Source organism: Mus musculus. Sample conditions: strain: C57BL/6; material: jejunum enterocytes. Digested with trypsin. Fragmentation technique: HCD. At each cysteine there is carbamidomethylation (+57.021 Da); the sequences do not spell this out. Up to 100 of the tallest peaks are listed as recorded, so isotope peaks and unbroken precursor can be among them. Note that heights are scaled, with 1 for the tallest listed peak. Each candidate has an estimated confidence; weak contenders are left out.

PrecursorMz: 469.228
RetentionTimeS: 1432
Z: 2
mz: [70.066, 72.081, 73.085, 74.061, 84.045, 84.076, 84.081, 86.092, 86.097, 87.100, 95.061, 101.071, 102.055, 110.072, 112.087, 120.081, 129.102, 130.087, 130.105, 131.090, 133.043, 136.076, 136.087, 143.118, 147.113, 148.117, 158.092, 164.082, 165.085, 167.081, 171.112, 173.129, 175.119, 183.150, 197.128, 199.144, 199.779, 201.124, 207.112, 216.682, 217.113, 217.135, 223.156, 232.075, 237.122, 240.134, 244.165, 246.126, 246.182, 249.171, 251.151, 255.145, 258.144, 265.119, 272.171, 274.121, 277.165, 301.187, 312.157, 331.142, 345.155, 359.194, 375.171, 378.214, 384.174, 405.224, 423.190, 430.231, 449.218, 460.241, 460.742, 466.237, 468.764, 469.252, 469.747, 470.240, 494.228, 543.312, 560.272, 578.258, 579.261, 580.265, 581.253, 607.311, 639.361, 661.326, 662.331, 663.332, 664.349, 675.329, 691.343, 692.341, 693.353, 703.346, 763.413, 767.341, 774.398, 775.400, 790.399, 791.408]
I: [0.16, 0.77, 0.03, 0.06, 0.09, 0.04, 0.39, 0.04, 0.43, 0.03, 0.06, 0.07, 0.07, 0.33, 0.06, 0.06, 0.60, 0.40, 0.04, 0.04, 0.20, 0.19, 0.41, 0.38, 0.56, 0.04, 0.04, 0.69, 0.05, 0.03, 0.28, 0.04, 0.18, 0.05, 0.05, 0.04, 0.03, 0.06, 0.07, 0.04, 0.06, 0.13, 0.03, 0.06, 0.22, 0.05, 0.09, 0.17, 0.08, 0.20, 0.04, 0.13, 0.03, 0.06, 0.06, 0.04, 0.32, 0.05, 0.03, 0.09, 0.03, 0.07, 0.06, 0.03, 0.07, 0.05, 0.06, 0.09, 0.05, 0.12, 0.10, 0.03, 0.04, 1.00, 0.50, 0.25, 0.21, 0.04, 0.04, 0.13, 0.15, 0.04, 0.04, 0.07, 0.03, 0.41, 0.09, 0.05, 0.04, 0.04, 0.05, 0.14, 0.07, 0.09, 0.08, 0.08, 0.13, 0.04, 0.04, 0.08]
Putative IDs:
#1 VACIAM[+15.9949]EK [secure, 99%]
Calculated mass: 936.4409 Da
Share of listed intensity explained: 39%
Cleavages seen: 5 of 7
Observed mass: 936.441 Da
Residues the ladder does not order: V1-A2, M6-E7
What each peak is:
* 72.081 = Imm-V
* 73.085 = Imm-V isotope
* 84.045 = Imm-E-H2O
* 84.081 = Imm-K-NH3
* 86.097 = Imm-L/I
* 87.100 = Imm-L/I isotope
* 102.055 = Imm-E
* 129.102 = y_1-H2O
* 130.087 = y_1-NH3
* 130.105 = y_1-H2O isotope
* 131.090 = y_1-NH3 isotope
* 133.043 = Imm-C(cam)
* 143.118 = a_2
* 147.113 = y_1
* 148.117 = y_1 isotope
* 171.112 = b_2
* 258.144 = y_2-H2O
* 331.142 = b_3
* 345.155 = ACI internal
* 359.194 = y_3-CH4SO
* 375.171 = y_6-H2O++
* 384.174 = y_6++
* 423.190 = y_3
* 430.231 = y_4-CH4SO
* 494.228 = y_4
* 543.312 = y_5-CH4SO
* 607.311 = y_5
* 703.346 = y_6-CH4SO
* 767.341 = y_6